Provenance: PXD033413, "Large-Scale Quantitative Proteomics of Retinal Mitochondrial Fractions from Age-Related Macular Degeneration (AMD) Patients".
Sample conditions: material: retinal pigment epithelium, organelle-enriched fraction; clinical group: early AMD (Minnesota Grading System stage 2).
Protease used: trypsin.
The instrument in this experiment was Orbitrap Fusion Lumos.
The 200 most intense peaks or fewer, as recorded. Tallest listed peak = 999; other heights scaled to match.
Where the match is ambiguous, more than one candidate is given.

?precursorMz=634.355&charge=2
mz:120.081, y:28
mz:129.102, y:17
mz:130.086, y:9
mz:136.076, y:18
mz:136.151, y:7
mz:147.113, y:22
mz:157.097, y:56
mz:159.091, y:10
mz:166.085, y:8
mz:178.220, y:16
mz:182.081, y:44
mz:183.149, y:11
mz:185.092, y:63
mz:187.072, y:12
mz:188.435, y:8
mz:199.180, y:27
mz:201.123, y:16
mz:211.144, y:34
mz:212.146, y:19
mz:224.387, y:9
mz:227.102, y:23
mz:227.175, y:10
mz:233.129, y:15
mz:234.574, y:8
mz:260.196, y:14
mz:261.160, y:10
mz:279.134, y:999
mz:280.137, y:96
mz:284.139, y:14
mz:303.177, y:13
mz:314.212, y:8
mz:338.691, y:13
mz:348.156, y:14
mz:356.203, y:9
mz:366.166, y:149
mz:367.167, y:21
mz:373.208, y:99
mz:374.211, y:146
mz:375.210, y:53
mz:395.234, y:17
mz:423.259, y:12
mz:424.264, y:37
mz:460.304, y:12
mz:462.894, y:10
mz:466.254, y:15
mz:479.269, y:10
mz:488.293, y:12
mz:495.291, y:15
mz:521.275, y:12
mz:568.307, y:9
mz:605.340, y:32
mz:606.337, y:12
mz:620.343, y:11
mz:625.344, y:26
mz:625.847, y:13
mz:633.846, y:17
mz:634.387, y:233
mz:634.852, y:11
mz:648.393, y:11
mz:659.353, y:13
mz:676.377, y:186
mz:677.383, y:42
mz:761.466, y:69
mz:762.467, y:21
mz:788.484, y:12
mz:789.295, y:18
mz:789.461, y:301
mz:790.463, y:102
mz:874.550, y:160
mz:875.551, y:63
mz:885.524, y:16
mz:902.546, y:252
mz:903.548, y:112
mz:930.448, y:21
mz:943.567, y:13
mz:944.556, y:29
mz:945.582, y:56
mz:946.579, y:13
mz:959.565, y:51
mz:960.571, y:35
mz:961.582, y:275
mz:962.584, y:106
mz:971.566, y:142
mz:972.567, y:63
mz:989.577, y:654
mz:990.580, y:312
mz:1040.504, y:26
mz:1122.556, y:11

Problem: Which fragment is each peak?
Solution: y1 +Y 182.081, y2 +P 279.134, y3 +S 366.166, b5 605.340, b5(2+) 303.177, b6 +A 676.377, b6(2+) 338.691, b7 +L 789.461, b7(2+) 395.234, b8 +L 902.546, b9 +S 989.577, b9(2+) 495.291, y3-18 348.156, b6-17 659.353, b8-17 885.524, b9-18 971.566, a7 761.466, a8 874.550, a9 961.582, parent-18(2+) 625.344, internal-SP-28 157.097, internal-SP 185.092, internal-LL-28 199.180, internal-LS 201.123, internal-LL 227.175, imm(Y) 136.076, y2 13C 280.137, y3 13C 367.167, parent-18(2+) 13C 625.847, b6 13C 677.383, a7 13C 762.467, b7 13C 790.463, a8 13C 875.551, b8 13C 903.548, a9 13C 962.584, b9-18 13C 972.567, b9 13C 990.580

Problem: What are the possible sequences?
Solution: {"RYTIAALLSPY": "firm, 99%"}

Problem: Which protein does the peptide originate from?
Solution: Transthyretin (TTR, P02766), residues 124 to 134.

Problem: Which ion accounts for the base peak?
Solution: The signal at m/z 279.134 is annotated y2: the last 2 residues (PY), charge 1+.